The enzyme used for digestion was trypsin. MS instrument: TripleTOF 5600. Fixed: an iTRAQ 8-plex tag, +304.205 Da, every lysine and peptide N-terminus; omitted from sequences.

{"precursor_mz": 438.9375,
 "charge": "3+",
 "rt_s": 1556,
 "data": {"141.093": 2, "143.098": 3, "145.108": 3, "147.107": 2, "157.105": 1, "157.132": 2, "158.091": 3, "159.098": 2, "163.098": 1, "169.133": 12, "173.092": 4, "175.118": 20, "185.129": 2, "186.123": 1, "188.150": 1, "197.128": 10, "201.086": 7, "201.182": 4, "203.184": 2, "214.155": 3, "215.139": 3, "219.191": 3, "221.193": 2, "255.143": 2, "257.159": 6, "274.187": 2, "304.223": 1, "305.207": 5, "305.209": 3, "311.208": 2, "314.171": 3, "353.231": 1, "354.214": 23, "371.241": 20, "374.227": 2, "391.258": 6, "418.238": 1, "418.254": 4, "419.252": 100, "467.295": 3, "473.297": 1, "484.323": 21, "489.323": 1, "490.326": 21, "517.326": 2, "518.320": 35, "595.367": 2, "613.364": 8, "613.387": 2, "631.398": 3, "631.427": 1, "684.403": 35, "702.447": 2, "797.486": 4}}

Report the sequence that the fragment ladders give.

Since the precursor at m/z 438.9375 has charge 3+, its neutral mass is 1313.791 Da.

Reading the y ions from the C-terminus, with water plus a proton (19.018) as the start:
y1 175.118: +156.100 = R
y2 274.187: +99.069 = V
y3 371.241: +97.054 = P
y4 484.323: +113.082 = L/I
y5 613.364: +129.041 = E
y6 684.403: +71.039 = A
y7 797.486: +113.083 = L/I
Remaining mass between the last y ion and MH+: 517.31 = maybe G + R, or N + V, after taking off the terminal +304.21; order not shown

b series, reading in from the N-terminus, initial value a proton (1.007):
b1 419.252: +418.245 = N with the terminal +304.21
b2 518.320: +99.068 = V
b3 631.398: +113.078 = L/I
b4 702.447: +71.049 = A

The peptide NVIAEIPVR is the match, with a theoretical mass of 1313.797 Da. Note that the steps do not separate L from I.

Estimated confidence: 0.99
Assigned peaks: {"175.118": "y1", "274.187": "y2", "371.241": "y3", "186.123": "y3 2+", "484.323": "y4", "613.364": "y5", "684.403": "y6", "797.486": "y7", "419.252": "b1", "518.320": "b2", "631.398": "b3", "702.447": "b4", "158.091": "y1-NH3", "257.159": "y2-NH3", "353.231": "y3-H2O", "354.214": "y3-NH3", "467.295": "y4-NH3", "613.387": "b3-H2O", "391.258": "a1", "490.326": "a2", "157.132": "IA-CO internal", "169.133": "PV-CO internal", "173.092": "AE-CO internal", "185.129": "IA internal", "197.128": "PV internal", "201.086": "AE internal", "314.171": "IAE internal"}